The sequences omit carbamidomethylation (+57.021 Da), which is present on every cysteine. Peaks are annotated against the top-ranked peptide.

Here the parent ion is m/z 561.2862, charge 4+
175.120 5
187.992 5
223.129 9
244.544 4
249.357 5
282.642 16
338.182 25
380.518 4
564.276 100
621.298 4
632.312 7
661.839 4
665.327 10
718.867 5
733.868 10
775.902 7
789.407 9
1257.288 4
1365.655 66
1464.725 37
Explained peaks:
175.120 → y1
338.182 → y2
564.276 → y4
282.642 → y4++
665.327 → y5
632.312 → b6
1365.655 → b12
1464.725 → b13
789.407 → b14++
Top candidate: GSRPAYVYDRAEVITPEYR
Estimated confidence: 90%
Molecular formula: C100H152N28O31 | Precursor error: -1.0 ppm | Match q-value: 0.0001 | From protein: TPM domain-containing protein (NVIE_017510, A0A060HHE5) | Organism: Nitrososphaera viennensis | Stretches of unproven order: G1-Y6, V7-E12, P16-E17

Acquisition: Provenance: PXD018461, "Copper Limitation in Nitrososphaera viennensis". The sample was obtained from Nitrososphaera viennensis EN76. The sample: strain: EN76; material: cells; treatment: copper limitation (TETA chelator); time: 13 days; extract: TRIzol protein extract. The proteins had been digested by trypsin. Instrument of acquisition: Q Exactive Plus. Fragment peaks have been charge-reduced to 1+ wherever their charge could be determined.